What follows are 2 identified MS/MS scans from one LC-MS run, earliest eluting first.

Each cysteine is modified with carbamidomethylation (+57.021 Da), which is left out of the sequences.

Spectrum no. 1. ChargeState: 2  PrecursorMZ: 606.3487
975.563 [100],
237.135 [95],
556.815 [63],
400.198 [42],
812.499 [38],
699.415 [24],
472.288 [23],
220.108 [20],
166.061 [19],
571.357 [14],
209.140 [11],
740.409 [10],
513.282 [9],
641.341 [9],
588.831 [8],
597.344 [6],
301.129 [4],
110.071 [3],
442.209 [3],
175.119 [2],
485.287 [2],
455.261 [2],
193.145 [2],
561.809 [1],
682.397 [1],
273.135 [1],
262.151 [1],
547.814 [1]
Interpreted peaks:
  175.119 y1 +R
  262.151 y2 +S
  472.288 y4 +PL
  571.357 y5 +V
  699.415 y6 +Q
  812.499 y7 +L
  975.563 y8 +Y
  556.815 y9^2 +H
  237.135 b2 +VH
  400.198 b3 +Y
  513.282 b4 +L
  641.341 b5 +Q
  740.409 b6 +V
  455.261 y4-17
  547.814 y9-18^2
  209.140 a2
  485.287 a4
  597.344 parent-18^2
  273.135 internal HY-28
  301.129 internal HY
  110.071 imm(H)
Proposed sequence: VHYLQVPLSR
Posterior probability: 99%
Alternatives: -
Chemical formula: C56H90N16O14
Monoisotopic mass: 1210.6822 Da
Bonds covered: 8 of 9
Residues the ladder does not order: P7-L8

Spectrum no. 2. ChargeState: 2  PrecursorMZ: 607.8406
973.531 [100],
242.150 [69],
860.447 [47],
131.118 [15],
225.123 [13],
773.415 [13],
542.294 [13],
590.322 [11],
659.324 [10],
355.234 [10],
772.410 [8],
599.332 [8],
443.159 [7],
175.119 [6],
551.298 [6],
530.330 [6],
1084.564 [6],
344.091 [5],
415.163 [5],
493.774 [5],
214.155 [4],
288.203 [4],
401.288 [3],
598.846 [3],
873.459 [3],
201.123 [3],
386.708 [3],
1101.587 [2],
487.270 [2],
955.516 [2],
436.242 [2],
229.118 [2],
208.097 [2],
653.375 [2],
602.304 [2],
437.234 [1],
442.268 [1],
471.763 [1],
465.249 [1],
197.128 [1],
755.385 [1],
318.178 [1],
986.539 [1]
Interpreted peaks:
  175.119 y1 +R
  288.203 y2 +I
  401.288 y3 +L
  530.330 y4 +E
  773.415 y6 +NE
  860.447 y7 +S
  973.531 y8 +L
  487.270 y8^2
  1101.587 y9 +Q
  551.298 y9^2
  242.150 b2 +LQ
  355.234 b3 +L
  442.268 b4 +S
  955.516 y8-18
  1084.564 y9-17
  542.294 y9-18^2
  225.123 b2-17
  214.155 a2
  599.332 parent-17^2
  201.123 internal LS
Proposed sequence: LQLSNEELIR
Posterior probability: 99%
Alternatives: -
Chemical formula: C52H91N15O18
Monoisotopic mass: 1213.6667 Da
Bonds covered: 8 of 9
Residues the ladder does not order: N5-E6

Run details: The sample: run type: standard. The fragmentation method was HCD. These are synthetic peptides, not a digest.